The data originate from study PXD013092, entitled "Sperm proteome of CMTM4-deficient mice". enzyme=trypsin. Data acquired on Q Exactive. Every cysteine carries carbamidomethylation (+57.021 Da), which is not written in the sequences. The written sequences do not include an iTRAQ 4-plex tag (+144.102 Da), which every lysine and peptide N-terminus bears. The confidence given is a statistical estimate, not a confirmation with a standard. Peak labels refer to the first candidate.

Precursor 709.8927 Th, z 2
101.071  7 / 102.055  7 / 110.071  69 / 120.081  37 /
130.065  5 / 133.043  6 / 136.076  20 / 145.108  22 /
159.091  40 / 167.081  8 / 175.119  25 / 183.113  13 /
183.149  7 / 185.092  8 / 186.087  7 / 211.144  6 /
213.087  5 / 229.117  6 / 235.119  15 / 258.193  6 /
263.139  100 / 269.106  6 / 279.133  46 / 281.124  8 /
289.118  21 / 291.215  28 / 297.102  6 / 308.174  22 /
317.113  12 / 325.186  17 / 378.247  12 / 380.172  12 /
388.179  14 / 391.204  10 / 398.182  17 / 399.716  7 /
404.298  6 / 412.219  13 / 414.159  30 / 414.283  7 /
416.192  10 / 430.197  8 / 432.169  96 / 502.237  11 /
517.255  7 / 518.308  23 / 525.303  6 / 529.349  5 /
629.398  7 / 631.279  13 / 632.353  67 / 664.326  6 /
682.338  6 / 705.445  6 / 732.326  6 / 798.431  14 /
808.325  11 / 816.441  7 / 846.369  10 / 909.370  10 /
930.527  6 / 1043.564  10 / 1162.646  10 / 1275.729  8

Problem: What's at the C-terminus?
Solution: Phenylalanine, F.

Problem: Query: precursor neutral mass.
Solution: 1417.771 Da, obtained as 2 × (m/z − 1.00728).

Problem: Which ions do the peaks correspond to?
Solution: {"263.139": "y(2)", "308.174": "b(1)", "518.308": "b(3)", "632.353": "b(4)", "816.441": "b(6)", "1043.564": "b(8)", "798.431": "b(6)-H2O", "325.186": "internal PLN", "412.219": "internal LNPS", "525.303": "internal PSLNI", "120.081": "imm F", "136.076": "imm Y", "145.108": "intact tag"}

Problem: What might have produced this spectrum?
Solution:
#1 YPLNPSLNIPF	99%